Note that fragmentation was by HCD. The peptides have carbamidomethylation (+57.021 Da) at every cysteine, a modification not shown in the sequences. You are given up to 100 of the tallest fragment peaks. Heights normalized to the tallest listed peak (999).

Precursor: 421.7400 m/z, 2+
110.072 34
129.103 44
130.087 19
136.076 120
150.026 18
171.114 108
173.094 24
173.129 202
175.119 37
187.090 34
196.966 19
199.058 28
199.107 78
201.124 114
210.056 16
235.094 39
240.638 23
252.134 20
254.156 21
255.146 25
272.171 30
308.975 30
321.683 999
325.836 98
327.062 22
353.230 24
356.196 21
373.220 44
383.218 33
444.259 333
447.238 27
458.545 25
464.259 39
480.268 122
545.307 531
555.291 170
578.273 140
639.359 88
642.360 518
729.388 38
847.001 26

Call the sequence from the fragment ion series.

Since the precursor at m/z 421.7400 has charge 2+, its neutral mass is 841.465 Da.

Series: y; read from: C-terminus; start: water plus a proton (19.018):
y1 175.119: +156.101 = R
y2 272.171: +97.052 = P
y3 373.220: +101.049 = T
y4 444.259: +71.039 = A
y5 545.307: +101.048 = T
y6 642.360: +97.053 = P
y7 729.388: +87.028 = S
The last y ion falls 113.08 short of MH+, which corresponds to L/I

Record: peptide LSPTATPR, matched; mass 841.466 Da, calculated. The masses do not tell L from I, so that choice is not read from the ladders.

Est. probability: 99%
Assignments:
171.114  internal-PT-CO
173.094  internal-TA
173.129  a(2)
175.119  y(1)
199.107  internal-PT
201.124  b(2)
255.146  y(2)-NH3
272.171  y(2)
321.683  y(6)++
356.196  y(3)-NH3
373.220  y(3)
444.259  y(4)
545.307  y(5)
642.360  y(6)
729.388  y(7)